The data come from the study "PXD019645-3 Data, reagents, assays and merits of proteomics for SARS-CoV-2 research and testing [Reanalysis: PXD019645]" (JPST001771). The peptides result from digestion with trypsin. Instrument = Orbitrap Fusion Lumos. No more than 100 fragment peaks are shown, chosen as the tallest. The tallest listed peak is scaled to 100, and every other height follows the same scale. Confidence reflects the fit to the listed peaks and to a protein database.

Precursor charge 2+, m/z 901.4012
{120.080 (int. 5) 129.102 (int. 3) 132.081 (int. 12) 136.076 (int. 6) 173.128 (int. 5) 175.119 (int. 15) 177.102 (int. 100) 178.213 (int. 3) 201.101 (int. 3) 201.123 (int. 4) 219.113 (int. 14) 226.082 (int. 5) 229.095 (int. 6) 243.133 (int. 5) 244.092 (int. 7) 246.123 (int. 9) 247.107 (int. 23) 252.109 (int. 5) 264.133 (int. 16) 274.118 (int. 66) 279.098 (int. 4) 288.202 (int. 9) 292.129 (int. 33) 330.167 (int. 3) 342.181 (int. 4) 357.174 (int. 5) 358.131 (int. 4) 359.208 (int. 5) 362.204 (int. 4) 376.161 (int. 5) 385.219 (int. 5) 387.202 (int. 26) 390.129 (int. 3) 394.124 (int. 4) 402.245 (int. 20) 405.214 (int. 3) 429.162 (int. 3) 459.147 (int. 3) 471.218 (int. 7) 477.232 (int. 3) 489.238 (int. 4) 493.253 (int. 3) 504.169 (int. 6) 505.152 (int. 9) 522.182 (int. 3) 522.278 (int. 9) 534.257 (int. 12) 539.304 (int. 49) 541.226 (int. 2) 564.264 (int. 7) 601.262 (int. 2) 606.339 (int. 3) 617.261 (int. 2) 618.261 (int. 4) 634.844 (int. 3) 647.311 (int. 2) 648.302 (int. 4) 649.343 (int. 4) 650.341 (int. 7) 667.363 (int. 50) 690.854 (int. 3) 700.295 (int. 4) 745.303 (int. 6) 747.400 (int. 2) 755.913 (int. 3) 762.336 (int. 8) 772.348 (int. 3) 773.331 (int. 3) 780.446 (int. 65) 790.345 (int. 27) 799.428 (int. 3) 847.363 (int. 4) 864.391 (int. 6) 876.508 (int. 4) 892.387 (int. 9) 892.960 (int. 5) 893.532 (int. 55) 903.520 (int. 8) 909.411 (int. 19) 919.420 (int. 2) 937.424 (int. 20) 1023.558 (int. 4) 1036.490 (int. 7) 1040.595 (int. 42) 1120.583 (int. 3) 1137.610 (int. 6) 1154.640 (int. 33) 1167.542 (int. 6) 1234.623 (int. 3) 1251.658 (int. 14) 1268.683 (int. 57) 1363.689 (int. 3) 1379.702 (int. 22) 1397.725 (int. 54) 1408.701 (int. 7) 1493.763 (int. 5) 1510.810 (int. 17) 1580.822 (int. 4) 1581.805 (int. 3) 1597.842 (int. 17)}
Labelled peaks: y3 at 362.204 | y4 at 477.232 | y5 at 564.264 | y7 at 790.345 | y8 at 937.424 | y9 at 1036.490 | y10 at 1167.542 | b2 at 244.092 | b4 at 522.182 | y1-H2O at 129.102 | y7-H2O at 772.348 | y7-NH3 at 773.331 | y8-H2O at 919.420 | b2-H2O at 226.082 | b3-NH3 at 390.129 | b4-H2O at 504.169 | b4-NH3 at 505.152 | b5-H2O at 617.261 | b7-H2O at 847.363 | p-H2O++ at 892.387 | F immonium at 120.080 | Y immonium at 136.076
Putative peptide: QDYDLMVFPESDSQK, probability 0.90
Modifications: none; Molecular formula: C78H116N18O29S; Theoretical neutral mass: 1800.7876 Da; Matched intensity: 12%; Cleavages seen: 9 of 14; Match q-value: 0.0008